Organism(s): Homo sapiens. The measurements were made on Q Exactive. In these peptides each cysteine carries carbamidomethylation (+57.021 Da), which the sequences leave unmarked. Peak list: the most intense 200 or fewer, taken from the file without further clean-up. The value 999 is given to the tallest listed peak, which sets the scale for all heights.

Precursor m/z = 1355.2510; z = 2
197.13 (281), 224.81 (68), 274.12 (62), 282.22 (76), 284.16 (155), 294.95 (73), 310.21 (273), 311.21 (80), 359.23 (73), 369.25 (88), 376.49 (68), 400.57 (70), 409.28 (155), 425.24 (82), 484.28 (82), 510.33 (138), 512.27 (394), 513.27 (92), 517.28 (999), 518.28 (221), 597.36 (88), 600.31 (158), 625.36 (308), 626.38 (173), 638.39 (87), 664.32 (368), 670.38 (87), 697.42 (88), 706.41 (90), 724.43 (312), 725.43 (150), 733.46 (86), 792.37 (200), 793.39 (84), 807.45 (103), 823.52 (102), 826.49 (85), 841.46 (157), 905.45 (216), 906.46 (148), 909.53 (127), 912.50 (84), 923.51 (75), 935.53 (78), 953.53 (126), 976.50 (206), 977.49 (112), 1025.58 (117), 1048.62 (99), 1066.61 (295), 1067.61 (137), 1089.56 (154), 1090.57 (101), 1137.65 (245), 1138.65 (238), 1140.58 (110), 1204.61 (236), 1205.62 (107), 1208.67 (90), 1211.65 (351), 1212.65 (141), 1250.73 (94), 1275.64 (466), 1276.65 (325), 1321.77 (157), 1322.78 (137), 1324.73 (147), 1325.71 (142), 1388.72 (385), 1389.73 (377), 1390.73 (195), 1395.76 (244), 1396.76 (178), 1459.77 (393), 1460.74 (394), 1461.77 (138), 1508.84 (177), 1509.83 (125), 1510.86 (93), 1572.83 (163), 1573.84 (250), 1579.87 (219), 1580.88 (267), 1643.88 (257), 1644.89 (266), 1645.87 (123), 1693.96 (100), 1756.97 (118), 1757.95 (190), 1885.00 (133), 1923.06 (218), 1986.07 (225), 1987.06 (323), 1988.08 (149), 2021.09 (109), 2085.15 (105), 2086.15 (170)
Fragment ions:
y4 517.28
y5 664.32
y6 792.37
y7 905.45
y8 976.50
y9 1089.56
y10 1204.61
y11 1275.64
y12 1388.72
y13 1459.77
y14 1572.83
y15 1643.88
y16 1756.97
y17 1885.00
y18 1986.07
y19 2085.15
b5 512.27
b6 625.36
b7 724.43
b9 953.53
b10 1066.61
b11 1137.65
b12 1250.73
b13 1321.77
y5-CH4SO 600.31
y7-CH4SO 841.46
y8-CH4SO 912.50
y9-CH4SO 1025.58
y11-CH4SO 1211.65
y12-CH4SO 1324.73
y13-CH4SO 1395.76
y14-CH4SO 1508.84
y15-CH4SO 1579.87
b7-H2O 706.41
b8-H2O 807.45
b9-H2O 935.53
b10-H2O 1048.62
a5 484.28
a6 597.36
internal PV 197.13
internal SW 274.12
internal SPV 284.16
internal PVI 310.21
internal LALA 369.25
internal PVIV 409.28
internal PVIVT 510.33
internal PVIVTQ 638.39
internal PVI isotope 311.21
b5 isotope 513.27
y4 isotope 518.28
b7 isotope 725.43
y7 isotope 906.46
y8 isotope 977.49
b10 isotope 1067.61
y9 isotope 1090.57
b11 isotope 1138.65
y10 isotope 1205.62
y11-CH4SO isotope 1212.65
y11 isotope 1276.65
b13 isotope 1322.78
y12-CH4SO isotope 1325.71
y12 isotope 1389.73
y12 2nd isotope 1390.73
y13-CH4SO isotope 1396.76
y14-CH4SO isotope 1509.83
y14-CH4SO 2nd isotope 1510.86
y14 isotope 1573.84
y15-CH4SO isotope 1580.88
y15 isotope 1644.89
y15 2nd isotope 1645.87
y16 isotope 1757.95
y18 isotope 1987.06
y18 2nd isotope 1988.08
y19 isotope 2086.15
ID: DLSPVIVTQLALAIADLALQM(ox)PSWK
Confidence: 99%
Monoisotopic mass: 2708.4823 Da
Mass error: +1.9 ppm
Intensity explained: 85%
Bond coverage: 17 of 24
Species: Homo sapiens